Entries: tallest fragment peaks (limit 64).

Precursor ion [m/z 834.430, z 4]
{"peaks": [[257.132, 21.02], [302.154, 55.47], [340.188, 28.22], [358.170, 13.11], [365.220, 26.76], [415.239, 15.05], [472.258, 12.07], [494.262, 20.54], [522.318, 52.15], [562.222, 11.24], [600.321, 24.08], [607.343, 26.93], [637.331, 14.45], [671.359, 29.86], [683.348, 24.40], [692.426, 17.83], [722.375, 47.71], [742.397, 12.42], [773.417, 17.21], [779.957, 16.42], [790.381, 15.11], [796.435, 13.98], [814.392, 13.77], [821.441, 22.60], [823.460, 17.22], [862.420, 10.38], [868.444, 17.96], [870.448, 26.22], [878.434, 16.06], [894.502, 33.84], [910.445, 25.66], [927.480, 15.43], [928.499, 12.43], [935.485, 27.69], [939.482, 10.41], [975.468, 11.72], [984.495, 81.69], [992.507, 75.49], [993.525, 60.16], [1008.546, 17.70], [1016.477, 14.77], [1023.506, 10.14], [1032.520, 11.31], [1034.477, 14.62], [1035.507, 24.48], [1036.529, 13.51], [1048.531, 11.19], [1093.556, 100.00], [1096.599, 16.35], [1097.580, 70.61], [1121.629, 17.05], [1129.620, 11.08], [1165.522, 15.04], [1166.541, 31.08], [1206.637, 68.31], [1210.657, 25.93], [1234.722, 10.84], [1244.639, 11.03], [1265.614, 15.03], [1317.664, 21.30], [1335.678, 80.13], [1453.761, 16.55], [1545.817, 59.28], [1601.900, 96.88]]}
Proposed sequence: AVMLGGAAAQNILYSAGSNPIELTGNVDLEFAK
Confidence: near certain
Mods: none | Molecular formula: C147H236N38O48S | Monoisotopic mass: 3333.6915 Da | Backbone bonds with an ion: 21 of 32 | Observed mass: 3333.691 Da | Residues the ladder does not order: A1-M3, G6-A7, Y14-N19, P20-I21, F31-K33
Annotated peaks:
* 302.154 = b3
* 340.188 = int. PIE
* 365.220 = y3
* 415.239 = b4
* 472.258 = b5
* 494.262 = y4
* 600.321 = b7
* 607.343 = y5
* 671.359 = b8
* 722.375 = y6
* 742.397 = b9
* 773.417 = y14^2
* 821.441 = y7
* 870.448 = b10
* 935.485 = y8
* 975.468 = y9-17
* 984.495 = b11
* 992.507 = y9
* 1093.556 = y10
* 1097.580 = b12
* 1206.637 = y11
* 1210.657 = b13
* 1317.664 = y12-18
* 1335.678 = y12
* 1545.817 = y14

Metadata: The biological source of the sample is Sordaria macrospora. The sample: material: mycelium; medium: Sordaria Westergaard's medium with 50 nM biotin and 40 mg/L arginine; time: 4 days growth; treatment: biotin boost 10 µM, 30 min; extract: biotin affinity purification (Strep-Tactin). Enzyme: trypsin. Mass spectrometer used: Q Exactive HF. Fragment m/z values are singly charged equivalents where a charge could be assigned, and as recorded otherwise.